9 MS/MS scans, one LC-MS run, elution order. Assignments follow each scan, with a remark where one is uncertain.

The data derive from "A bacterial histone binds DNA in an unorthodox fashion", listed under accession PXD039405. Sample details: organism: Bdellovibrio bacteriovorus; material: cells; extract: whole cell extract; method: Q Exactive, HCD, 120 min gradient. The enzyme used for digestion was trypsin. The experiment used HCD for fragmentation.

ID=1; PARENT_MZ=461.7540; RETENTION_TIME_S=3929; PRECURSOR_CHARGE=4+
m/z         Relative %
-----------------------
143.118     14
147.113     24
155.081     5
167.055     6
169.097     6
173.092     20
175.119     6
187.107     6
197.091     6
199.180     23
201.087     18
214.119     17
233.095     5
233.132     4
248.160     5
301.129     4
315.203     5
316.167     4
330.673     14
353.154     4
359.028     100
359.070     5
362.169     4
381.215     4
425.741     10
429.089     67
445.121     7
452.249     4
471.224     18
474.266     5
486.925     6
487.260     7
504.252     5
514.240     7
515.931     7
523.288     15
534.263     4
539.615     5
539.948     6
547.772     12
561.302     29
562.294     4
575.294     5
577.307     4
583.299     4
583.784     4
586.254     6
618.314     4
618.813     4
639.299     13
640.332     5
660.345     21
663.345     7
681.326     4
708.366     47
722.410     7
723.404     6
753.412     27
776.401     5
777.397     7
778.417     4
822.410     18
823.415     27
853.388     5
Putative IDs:
  IIASHGVQTIYHAAAYK isolated at M+1 (secure)
Peak assignments:
* 147.11 = y1
* 381.22 = y3
* 452.25 = y4
* 523.29 = y5
* 660.35 = y6
* 330.67 = y6^2
* 823.42 = y7
* 583.30 = y10^2
* 486.93 = y13^3
* 515.93 = y14^3
* 539.62 = y15^3
* 577.31 = y16^3
* 199.18 = a2
* 214.12 = int AAA
* 353.15 = int ASHG
* 487.26 = y13^3 isotope
* 539.95 = y15^3 isotope

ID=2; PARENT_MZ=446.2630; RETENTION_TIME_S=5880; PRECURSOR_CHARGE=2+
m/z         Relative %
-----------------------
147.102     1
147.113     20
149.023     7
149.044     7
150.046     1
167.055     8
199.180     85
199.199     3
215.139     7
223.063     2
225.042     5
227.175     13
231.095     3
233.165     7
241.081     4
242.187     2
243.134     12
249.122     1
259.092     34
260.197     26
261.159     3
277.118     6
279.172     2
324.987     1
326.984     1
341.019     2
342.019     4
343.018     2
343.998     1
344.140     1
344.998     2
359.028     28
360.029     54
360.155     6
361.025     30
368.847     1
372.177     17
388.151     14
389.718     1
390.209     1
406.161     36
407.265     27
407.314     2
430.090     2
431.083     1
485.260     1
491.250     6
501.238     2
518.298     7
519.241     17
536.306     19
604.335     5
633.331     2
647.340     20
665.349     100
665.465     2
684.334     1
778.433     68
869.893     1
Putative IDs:
  IIEEFLK (probable)
Peak assignments:
* 147.11 = y1
* 260.20 = y2
* 407.27 = y3
* 536.31 = y4
* 665.35 = y5
* 778.43 = y6
* 389.72 = y6^2
* 227.18 = b2
* 485.26 = b4
* 242.19 = y2-18
* 518.30 = y4-18
* 647.34 = y5-18
* 199.18 = a2
* 215.14 = int IE-28
* 231.10 = int EE-28
* 233.17 = int FL-28
* 241.08 = int EE-18
* 243.13 = int IE
* 249.12 = int EF-28
* 259.09 = int EE
* 261.16 = int FL
* 277.12 = int EF
* 372.18 = int IEE
* 388.15 = int EEF-18
* 406.16 = int EEF
* 519.24 = int IEEF

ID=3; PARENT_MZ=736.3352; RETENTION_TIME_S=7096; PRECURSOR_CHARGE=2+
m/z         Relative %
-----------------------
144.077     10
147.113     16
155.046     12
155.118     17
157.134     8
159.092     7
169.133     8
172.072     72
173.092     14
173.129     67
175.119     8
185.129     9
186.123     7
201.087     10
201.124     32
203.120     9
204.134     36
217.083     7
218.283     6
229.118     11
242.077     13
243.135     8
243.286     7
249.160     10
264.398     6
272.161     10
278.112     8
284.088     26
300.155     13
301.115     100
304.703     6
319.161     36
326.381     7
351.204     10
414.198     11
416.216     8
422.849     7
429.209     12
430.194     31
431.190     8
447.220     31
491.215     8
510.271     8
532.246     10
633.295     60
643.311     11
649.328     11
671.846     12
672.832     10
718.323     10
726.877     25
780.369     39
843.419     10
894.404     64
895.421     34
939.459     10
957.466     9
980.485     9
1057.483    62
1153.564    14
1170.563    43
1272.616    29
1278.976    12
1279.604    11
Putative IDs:
  NGELYNFWQDGK isolated at M+1 (secure)
Peak assignments:
* 147.11 = y1
* 204.13 = y2
* 319.16 = y3
* 447.22 = y4
* 633.30 = y5
* 780.37 = y6
* 894.40 = y7
* 1057.48 = y8
* 1170.56 = y9
* 172.07 = b2
* 301.12 = b3
* 414.20 = b4
* 186.12 = y2-18
* 429.21 = y4-18
* 430.19 = y4-17
* 155.05 = b2-17
* 284.09 = b3-17
* 144.08 = a2
* 243.14 = int EL
* 278.11 = int YN
* 300.16 = int GEL
* 159.09 = imm W

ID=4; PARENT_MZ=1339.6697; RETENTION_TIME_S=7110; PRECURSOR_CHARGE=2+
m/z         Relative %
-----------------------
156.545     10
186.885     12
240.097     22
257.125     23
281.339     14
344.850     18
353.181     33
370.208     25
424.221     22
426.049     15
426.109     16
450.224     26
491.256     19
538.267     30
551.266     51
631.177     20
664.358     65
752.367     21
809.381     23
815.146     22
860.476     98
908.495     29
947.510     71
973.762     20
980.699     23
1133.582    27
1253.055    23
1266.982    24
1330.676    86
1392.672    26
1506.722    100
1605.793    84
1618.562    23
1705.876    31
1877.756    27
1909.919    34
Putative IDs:
  QQLAGGVDGFVVNGTTGESPVLTSSEK isolated at M+1 (probable)
Peak assignments:
* 450.22 = y4
* 551.27 = y5
* 664.36 = y6
* 860.48 = y8
* 947.51 = y9
* 1133.58 = y11
* 1392.67 = y14
* 1506.72 = y15
* 1605.79 = y16
* 257.13 = b2
* 370.21 = b3
* 240.10 = b2-17
* 353.18 = b3-17
* 424.22 = b4-17
* 538.27 = b6-17
* 752.37 = b8-17
* 809.38 = b9-17
* 1330.68 = p-17^2

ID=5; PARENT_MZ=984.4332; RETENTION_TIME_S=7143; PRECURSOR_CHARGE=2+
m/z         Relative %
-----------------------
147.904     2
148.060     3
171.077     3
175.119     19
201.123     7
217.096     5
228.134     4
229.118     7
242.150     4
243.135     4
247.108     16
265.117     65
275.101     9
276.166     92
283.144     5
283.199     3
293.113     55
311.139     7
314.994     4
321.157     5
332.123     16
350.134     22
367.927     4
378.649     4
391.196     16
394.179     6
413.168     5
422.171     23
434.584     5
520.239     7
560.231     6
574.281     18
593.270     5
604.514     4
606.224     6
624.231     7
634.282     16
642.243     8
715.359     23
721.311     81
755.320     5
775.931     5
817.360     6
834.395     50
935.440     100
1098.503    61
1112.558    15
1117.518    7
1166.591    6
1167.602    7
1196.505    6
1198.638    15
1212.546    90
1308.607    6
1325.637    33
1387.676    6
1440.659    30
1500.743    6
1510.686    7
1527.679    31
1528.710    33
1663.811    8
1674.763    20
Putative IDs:
  EYFSDLNYTLSNEDTR isolated at M+1 (probable)
Peak assignments:
* 175.12 = y1
* 276.17 = y2
* 391.20 = y3
* 520.24 = y4
* 634.28 = y5
* 721.31 = y6
* 834.40 = y7
* 935.44 = y8
* 1098.50 = y9
* 1212.55 = y10
* 1325.64 = y11
* 1440.66 = y12
* 1527.68 = y13
* 1674.76 = y14
* 293.11 = b2
* 642.24 = b5
* 755.32 = b6
* 817.36 = y7-17
* 1308.61 = y11-17
* 1510.69 = y13-17
* 275.10 = b2-18
* 422.17 = b3-18
* 624.23 = b5-18
* 265.12 = a2
* 201.12 = int LS
* 228.13 = int LN
* 229.12 = int DL
* 283.14 = int YF-28
* 311.14 = int YF
* 332.12 = int FSD-18
* 350.13 = int FSD

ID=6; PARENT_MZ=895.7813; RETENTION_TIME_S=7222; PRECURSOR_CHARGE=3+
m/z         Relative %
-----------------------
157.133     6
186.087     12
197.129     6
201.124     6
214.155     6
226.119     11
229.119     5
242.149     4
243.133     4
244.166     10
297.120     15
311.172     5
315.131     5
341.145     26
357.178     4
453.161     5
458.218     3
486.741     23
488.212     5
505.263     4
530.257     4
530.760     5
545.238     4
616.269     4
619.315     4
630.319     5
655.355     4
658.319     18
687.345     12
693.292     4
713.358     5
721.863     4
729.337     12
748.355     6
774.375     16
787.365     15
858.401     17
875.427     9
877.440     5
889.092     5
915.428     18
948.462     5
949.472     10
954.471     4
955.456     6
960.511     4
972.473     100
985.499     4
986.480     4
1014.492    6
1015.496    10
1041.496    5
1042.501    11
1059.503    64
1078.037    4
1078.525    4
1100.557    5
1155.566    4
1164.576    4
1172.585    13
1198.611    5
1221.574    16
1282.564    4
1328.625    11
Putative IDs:
  AIPQDFGIEAGVEGQLSPTSSQNNPK isolated at M+1 (probable)
Peak assignments:
* 244.17 = y2
* 687.35 = y6
* 774.38 = y7
* 875.43 = y8
* 972.47 = y9
* 486.74 = y9^2
* 1059.50 = y10
* 530.26 = y10^2
* 1172.59 = y11
* 1198.61 = b12
* 858.40 = y8-17
* 955.46 = y9-17
* 1041.50 = y10-18
* 1155.57 = y11-17
* 157.13 = a2
* 186.09 = int GQ
* 201.12 = int LS
* 214.16 = int QL-28
* 226.12 = int PQ
* 229.12 = int VE
* 242.15 = int QL
* 243.13 = int IE
* 297.12 = int EGQ-18
* 315.13 = int EGQ
* 341.15 = int PQD
* 357.18 = int EAGV
* 488.21 = int PQDF
* 545.24 = int PQDFG
* 658.32 = int PQDFGI
* 530.76 = y10^2 isotope
* 1042.50 = y10-18 isotope

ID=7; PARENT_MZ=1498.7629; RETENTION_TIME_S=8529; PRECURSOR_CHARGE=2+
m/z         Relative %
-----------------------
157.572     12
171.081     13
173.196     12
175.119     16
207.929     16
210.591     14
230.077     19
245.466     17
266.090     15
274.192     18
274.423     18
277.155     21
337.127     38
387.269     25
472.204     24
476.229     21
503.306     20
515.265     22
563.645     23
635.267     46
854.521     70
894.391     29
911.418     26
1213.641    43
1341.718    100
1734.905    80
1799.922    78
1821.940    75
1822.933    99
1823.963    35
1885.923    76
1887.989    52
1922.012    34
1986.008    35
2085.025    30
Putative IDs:
  DNLEYLYVVSPM(ox)NVGATEEPWALIVR isolated at M+2 (uncertain)
  DNLEYLYVVSPM(ox)N(deam)VGATEEPWALIVR isolated at M+1 (outside chance)
Peak assignments for the leading candidate:
* 175.12 = y1
* 274.19 = y2
* 387.27 = y3
* 854.52 = y7
* 1213.64 = y10
* 1341.72 = y12
* 1885.92 = y17
* 230.08 = b2
* 472.20 = b4
* 635.27 = b5
* 911.42 = b7
* 1821.94 = y17-64
* 894.39 = b7-17
* 1822.93 = y17-64 isotope

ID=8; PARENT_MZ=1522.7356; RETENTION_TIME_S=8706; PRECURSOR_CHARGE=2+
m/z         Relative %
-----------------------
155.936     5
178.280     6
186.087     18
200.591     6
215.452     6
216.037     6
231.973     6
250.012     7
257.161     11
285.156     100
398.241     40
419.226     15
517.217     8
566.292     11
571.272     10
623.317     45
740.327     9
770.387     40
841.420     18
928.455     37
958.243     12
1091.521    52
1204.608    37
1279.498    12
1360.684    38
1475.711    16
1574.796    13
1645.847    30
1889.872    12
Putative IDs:
  NAVIIDNDADLDEAVDGVIYSAFGFSGQK isolated at M+1 (probable)
  NAVIIDNDADLDEAVDGVLYSAFGFSGQK isolated at M+1 (outside chance)
Peak assignments for the leading candidate:
* 419.23 = y4
* 566.29 = y5
* 623.32 = y6
* 770.39 = y7
* 841.42 = y8
* 928.46 = y9
* 1091.52 = y10
* 1204.61 = y11
* 1360.68 = y13
* 1475.71 = y14
* 1574.80 = y15
* 1645.85 = y16
* 1889.87 = y18
* 186.09 = b2
* 285.16 = b3
* 398.24 = b4
* 257.16 = a3

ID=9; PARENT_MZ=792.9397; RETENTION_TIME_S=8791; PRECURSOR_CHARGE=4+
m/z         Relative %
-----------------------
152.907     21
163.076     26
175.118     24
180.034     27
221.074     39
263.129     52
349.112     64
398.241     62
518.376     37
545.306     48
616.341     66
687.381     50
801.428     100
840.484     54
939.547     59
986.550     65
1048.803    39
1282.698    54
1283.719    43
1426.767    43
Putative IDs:
  KIEEIINVIDDIAFQTNLLALNAAVEAAR isolated at M+1 (probable)
Peak assignments:
* 175.12 = y1
* 545.31 = y5
* 616.34 = y6
* 687.38 = y7
* 801.43 = y8
* 840.48 = b7
* 939.55 = b8
* 1282.70 = b11